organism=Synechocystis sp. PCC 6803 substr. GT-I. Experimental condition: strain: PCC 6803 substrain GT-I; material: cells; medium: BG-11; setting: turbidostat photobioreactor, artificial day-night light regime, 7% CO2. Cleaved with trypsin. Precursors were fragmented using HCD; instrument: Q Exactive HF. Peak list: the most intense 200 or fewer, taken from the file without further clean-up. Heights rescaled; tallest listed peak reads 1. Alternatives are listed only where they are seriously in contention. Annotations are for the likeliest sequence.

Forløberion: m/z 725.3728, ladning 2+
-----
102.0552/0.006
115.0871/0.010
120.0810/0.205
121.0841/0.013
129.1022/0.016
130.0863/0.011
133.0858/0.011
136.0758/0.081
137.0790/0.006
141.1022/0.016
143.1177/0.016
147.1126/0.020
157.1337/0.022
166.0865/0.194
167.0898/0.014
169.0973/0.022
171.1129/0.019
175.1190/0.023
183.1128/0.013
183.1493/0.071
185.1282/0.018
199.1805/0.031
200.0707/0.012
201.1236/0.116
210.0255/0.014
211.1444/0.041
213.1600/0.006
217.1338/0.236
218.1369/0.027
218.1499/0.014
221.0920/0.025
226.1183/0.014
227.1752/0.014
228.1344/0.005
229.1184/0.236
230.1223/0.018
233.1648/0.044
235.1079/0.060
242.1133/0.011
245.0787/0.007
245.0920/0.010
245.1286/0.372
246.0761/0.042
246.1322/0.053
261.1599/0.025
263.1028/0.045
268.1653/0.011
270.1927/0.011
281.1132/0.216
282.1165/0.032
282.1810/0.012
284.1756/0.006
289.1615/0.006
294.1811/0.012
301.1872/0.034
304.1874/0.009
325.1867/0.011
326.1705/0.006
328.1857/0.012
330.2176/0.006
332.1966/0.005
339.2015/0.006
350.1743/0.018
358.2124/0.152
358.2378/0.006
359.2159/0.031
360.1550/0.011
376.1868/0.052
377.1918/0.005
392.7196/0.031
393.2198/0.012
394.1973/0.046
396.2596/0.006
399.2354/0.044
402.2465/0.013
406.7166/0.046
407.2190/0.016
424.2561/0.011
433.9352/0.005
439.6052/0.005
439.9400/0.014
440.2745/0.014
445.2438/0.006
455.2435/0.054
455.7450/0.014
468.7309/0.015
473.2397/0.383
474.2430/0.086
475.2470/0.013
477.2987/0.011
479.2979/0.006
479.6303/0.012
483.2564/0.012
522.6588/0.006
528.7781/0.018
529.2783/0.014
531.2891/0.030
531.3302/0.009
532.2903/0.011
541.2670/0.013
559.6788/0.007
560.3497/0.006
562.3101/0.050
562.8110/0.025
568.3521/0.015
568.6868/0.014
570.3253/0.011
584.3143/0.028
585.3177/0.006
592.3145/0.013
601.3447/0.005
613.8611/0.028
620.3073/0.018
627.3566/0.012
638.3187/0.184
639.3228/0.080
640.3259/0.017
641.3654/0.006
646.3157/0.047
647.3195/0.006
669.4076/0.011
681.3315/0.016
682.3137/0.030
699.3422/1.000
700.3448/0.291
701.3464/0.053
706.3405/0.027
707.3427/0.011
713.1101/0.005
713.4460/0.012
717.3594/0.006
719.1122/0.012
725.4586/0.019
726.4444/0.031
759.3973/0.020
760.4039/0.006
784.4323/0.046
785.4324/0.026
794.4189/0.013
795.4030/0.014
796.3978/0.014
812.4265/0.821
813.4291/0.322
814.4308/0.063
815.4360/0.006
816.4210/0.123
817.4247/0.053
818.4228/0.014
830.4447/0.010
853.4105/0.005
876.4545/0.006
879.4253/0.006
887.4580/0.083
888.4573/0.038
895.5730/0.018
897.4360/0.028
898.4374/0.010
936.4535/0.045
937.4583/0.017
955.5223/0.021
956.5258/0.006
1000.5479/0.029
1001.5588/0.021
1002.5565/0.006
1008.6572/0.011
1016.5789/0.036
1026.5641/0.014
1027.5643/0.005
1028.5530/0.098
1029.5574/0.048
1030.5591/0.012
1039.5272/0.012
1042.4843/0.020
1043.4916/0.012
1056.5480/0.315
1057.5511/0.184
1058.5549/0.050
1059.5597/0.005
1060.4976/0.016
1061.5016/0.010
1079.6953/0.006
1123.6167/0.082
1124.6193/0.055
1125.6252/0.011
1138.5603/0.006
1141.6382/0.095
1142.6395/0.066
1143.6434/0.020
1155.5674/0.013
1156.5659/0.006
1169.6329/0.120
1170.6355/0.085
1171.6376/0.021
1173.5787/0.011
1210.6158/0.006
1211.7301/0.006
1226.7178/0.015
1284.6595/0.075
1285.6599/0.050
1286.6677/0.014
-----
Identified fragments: 166.0865 y_1 +F, 281.1132 y_2 +D, 394.1973 y_3 +L, 541.2670 y_4 +F, 638.3187 y_5 +P, 270.1927 b_2 +RL, 399.2354 b_3 +E, 584.3143 b_5 +GQ, 699.3422 b_6 +D, 350.1743 b_6(2+), 812.4265 b_7 +I, 406.7166 b_7(2+), 455.2435 b_8(2+) +P, 1056.5480 b_9 +F, 528.7781 b_9(2+), 1169.6329 b_10 +L, 1284.6595 b_11 +D, 263.1028 y_2-H2O, 376.1868 y_3-H2O, 620.3073 y_5-H2O, 681.3315 b_6-H2O, 682.3137 b_6-NH3, 794.4189 b_7-H2O, 795.4030 b_7-NH3, 1039.5272 b_9-NH3, 784.4323 a_7, 1028.5530 a_9, 1141.6382 a_10, 183.1493 internal IP-CO, 201.1236 internal DI-CO, 211.1444 internal IP, 217.1338 internal PF-CO, 229.1184 internal DI, 233.1648 internal FL-CO, 245.1286 internal PF, 261.1599 internal FL, 326.1705 internal DIP, 358.2124 internal IPF, 473.2397 internal DIPF, 102.0552 immonium E, 120.0810 immonium F, 121.0841 immonium F M+1, 167.0898 y_1 M+1, 218.1369 internal PF-CO M+1, 230.1223 internal DI M+1, 246.1322 internal PF M+1, 282.1165 y_2 M+1, 359.2159 internal IPF M+1, 377.1918 y_3-H2O M+1, 407.2190 b_7(2+) M+1, 455.7450 b_8(2+) M+1, 474.2430 internal DIPF M+1, 475.2470 internal DIPF M+2, 529.2783 b_9(2+) M+1, 585.3177 b_5 M+1, 639.3228 y_5 M+1, 640.3259 y_5 M+2, 700.3448 b_6 M+1, 701.3464 b_6 M+2, 785.4324 a_7 M+1, 813.4291 b_7 M+1, 814.4308 b_7 M+2, 815.4360 b_7 M+3, 1029.5574 a_9 M+1, 1030.5591 a_9 M+2, 1057.5511 b_9 M+1, 1058.5549 b_9 M+2, 1059.5597 b_9 M+3, 1142.6395 a_10 M+1, 1143.6434 a_10 M+2, 1170.6355 b_10 M+1, 1171.6376 b_10 M+2, 1285.6599 b_11 M+1, 1286.6677 b_11 M+2
Best hit: RLEGQDIPFLDF (prob. 99%)
Calculated mass: 1448.7300 Da; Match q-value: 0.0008; Source protein: Septum site-determining protein MinD (minD, Q55900); Protein positions: 237-248; Observed mass: 1448.731 Da; Order not shown by the fragments: R1-L2, G4-Q5